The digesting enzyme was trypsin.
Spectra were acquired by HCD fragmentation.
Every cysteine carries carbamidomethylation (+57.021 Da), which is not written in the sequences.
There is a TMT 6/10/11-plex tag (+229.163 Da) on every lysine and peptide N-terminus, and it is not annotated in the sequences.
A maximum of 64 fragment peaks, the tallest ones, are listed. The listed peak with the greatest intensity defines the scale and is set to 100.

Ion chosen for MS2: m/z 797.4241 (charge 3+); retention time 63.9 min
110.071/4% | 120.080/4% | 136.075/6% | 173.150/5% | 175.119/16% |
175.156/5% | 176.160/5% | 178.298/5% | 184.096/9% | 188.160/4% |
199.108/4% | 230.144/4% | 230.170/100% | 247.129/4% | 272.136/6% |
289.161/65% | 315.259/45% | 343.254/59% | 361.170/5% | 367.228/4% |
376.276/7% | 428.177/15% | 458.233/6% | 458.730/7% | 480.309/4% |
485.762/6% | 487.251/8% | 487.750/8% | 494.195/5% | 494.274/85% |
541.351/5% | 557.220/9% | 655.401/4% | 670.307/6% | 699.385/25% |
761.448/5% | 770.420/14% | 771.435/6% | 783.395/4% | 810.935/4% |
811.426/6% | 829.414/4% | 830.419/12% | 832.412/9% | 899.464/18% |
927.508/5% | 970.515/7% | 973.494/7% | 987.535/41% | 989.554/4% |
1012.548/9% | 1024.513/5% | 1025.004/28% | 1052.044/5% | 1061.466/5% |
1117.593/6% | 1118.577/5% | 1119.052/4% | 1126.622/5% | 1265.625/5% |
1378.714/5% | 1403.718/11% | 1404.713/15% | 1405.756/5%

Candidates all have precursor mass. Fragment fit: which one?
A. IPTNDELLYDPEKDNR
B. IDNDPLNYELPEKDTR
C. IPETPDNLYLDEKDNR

Candidate A. The b and y ions that match come to 16 for A, 3 for B and 5 for C.

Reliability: 99%
Assignments: 136.075: imm(Y), 175.119: y1, 199.108: int(PT), 230.170: tag ion, 272.136: y2-NH3, 289.161: y2, 315.259: a1, 343.254: b1, 428.177: int(PTND), 485.762: y6-NH3^2+, 494.274: y6^2+, 541.351: b3, 557.220: int(PTNDE), 655.401: b4, 670.307: int(PTNDEL), 699.385: int(DPEK), 761.448: y4, 770.420: b5, 810.935: y11^2+, 899.464: b6, 970.515: y6-NH3, 987.535: y6, 1012.548: b7, 1024.513: y15^2+, 1265.625: y8, 1378.714: y9, 1403.718: b10, 1404.713: b10 13C